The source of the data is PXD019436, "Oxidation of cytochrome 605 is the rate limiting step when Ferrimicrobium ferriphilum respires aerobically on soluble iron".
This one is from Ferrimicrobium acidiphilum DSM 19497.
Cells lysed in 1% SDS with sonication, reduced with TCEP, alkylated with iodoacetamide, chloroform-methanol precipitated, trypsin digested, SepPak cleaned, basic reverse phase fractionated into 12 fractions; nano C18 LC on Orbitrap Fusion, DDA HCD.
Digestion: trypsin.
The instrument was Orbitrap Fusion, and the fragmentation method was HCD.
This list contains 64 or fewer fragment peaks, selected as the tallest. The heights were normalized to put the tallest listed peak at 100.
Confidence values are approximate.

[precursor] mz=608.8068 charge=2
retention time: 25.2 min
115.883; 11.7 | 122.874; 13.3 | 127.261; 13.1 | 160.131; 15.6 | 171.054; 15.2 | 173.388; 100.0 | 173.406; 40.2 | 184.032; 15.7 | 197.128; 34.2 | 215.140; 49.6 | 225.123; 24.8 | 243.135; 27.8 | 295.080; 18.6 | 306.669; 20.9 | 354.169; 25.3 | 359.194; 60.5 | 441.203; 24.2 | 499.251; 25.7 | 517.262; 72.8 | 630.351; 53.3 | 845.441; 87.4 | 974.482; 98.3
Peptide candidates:
1. ELESQLGTPDK, firm
Elemental formula: C51H85N13O21
Precursor mass error: +0.6 ppm
Backbone bonds with an ion: 5 of 10
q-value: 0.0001
From protein: NAD-specific glutamate dehydrogenase (gdhB, A0A0D8FYP6)
Residues the ladder does not order: E1-L2, S4-Q5, G7-T8, P9-K11
Peak labels:
- 215.140: a2
- 225.123: b2-18
- 243.135: b2
- 306.669: y6-18^2
- 354.169: b3-18
- 359.194: y3
- 441.203: b4-18
- 499.251: y5-18
- 517.262: y5
- 630.351: y6
- 845.441: y8
- 974.482: y9